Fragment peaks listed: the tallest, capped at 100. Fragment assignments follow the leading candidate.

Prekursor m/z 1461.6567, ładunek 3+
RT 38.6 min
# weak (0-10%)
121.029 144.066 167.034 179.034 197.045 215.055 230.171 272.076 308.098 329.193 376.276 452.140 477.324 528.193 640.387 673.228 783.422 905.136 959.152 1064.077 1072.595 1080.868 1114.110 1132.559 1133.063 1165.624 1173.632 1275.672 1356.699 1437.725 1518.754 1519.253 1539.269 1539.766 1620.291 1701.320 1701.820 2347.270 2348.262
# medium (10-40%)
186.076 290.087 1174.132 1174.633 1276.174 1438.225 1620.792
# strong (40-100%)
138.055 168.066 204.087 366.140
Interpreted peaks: 138.055 oxonium HexNAc fragment, 144.066 oxonium HexNAc fragment, 168.066 oxonium HexNAc-2H2O, 186.076 oxonium HexNAc-H2O, 204.087 oxonium HexNAc, 230.171 tag ion, 290.087 oxonium NeuGc-H2O, 308.098 oxonium NeuGc, 366.140 oxonium HexHexNAc, 376.276 y1, 477.324 y2, 528.193 oxonium Hex2HexNAc, 640.387 y3, 1072.595 Y0²⁺, 1174.132 Y1²⁺, 1174.633 Y1²⁺+i, 1275.672 Y2²⁺, 1276.174 Y2²⁺+i, 1356.699 Y3²⁺, 1437.725 Y4²⁺, 1438.225 Y4²⁺+i, 1518.754 Y5²⁺, 1519.253 Y5²⁺+i, 2347.270 Y1, 2348.262 Y1+i
Plausible peptides: {"(tmt)-TIEQERN(HexNAc4Hex5NeuGc2)ASFVYTK(tmt) via the M+2 peak": "strong"}
Formula: C174[13C]8H292N28[15N]2O92
Monoisotopic mass: 4379.9302 Da
Measured neutral mass: 4381.948 Da (M+2 peak)
Order taken from the database: T1-V11

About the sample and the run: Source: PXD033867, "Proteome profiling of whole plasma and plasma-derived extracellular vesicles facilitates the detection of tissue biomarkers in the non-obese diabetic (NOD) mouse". The sample analysed here came from Mus musculus. Sample conditions: strain: NOD; fraction: HiRIEF fraction 01. The digest was prepared with trypsin. Tandem mass spectra were obtained on Q Exactive HF by means of HCD fragmentation.